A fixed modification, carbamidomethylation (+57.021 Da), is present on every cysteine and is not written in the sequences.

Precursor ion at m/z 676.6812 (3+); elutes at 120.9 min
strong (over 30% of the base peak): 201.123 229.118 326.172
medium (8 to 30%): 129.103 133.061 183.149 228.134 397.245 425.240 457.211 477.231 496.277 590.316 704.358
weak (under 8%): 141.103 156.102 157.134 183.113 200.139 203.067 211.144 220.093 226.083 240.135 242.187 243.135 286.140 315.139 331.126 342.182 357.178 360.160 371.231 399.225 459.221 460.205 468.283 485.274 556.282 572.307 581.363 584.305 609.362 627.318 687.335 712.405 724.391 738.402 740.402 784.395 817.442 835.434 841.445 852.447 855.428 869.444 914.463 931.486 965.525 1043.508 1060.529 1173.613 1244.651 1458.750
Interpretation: DIMPLDVALENLNLKESN - confident
Monoisotopic mass: 2027.0245 Da | Explained intensity: 82% | Cleavages seen: 14 of 17
Peak annotations: y1 133.061, int PL-CO 183.149, int NL-CO 200.139, a2 201.123, y2-NH3 203.067, int PL 211.144, y2 220.093, int NL 228.134, b2 229.118, int LK 242.187, int LE 243.135, int DVA 286.140, int PLD 326.172, y3-H2O 331.126, int IMP 342.182, int LEN 357.178, b3 360.160, int LKE 371.231, int LDVA 399.225, int PLDV 425.240, b4 457.211, y4-H2O 459.221, y4-NH3 460.205, y4 477.231, int NLKE 485.274, int PLDVA 496.277, y5-H2O 572.307, y5 590.316, int PLDVAL 609.362, y6-NH3 687.335, y6 704.358, b7 784.395, y7 817.442, b8 855.428, y8-NH3 914.463, y8 931.486, y9-NH3 1043.508, y9 1060.529, y10 1173.613, y11 1244.651, y13 1458.750

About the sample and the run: enzyme=Asp-N. The spectra come from Orbitrap Exploris 480, and fragmentation was by HCD.